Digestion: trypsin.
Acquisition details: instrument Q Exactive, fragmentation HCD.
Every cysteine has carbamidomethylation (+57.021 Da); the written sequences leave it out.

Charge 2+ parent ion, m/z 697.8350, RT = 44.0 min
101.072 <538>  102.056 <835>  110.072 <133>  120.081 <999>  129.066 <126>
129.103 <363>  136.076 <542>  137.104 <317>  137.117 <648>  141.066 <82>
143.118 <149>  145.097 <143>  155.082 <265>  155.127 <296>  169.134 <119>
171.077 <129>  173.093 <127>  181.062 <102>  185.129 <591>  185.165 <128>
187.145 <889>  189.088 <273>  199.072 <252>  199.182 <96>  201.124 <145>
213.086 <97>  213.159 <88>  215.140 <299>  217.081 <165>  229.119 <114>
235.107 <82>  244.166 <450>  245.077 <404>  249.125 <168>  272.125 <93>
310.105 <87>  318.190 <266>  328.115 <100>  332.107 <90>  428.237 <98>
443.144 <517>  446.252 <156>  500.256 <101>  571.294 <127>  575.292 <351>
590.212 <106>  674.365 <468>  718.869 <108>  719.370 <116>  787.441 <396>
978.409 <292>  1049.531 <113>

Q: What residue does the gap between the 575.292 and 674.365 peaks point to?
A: A difference of 99.073 is observed; it matches valine (V), residue mass 99.068.

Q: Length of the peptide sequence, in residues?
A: 11 residues long.

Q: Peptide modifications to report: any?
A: Yes; a heavy SILAC label on K11.

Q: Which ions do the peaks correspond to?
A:
101.07 imm(Q)
102.06 a1
120.08 imm(F)
136.08 imm(Y)
137.12 y1-H2O
155.13 y1
185.17 IV-CO internal
189.09 a2
199.07 b2-H2O
201.12 VE-CO internal
213.16 IV internal
217.08 b2
229.12 VE internal
245.08 ED internal
318.19 y2
328.12 b3-H2O
332.11 SED internal
428.24 y3-H2O
443.14 b4-H2O
446.25 y3
575.29 y4
590.21 b5-H2O
674.37 y5
787.44 y6
1049.53 y8

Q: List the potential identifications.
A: ESEDFIVEQYK[Label:13C(6)15N(2)]
Match confidence: near certain

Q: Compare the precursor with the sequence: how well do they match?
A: m/z calculated: 697.8319. Resulting error: +4.4 ppm.

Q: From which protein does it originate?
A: DNA replication licensing factor MCM6 (MCM6, Q14566, Homo sapiens), residues 589 to 599.

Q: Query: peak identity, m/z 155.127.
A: The m/z 155.127 peak is y1, meaning the last residue (K), charge 1+.

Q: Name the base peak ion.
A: Identity of m/z 120.081: imm(F) - the immonium ion of phenylalanine.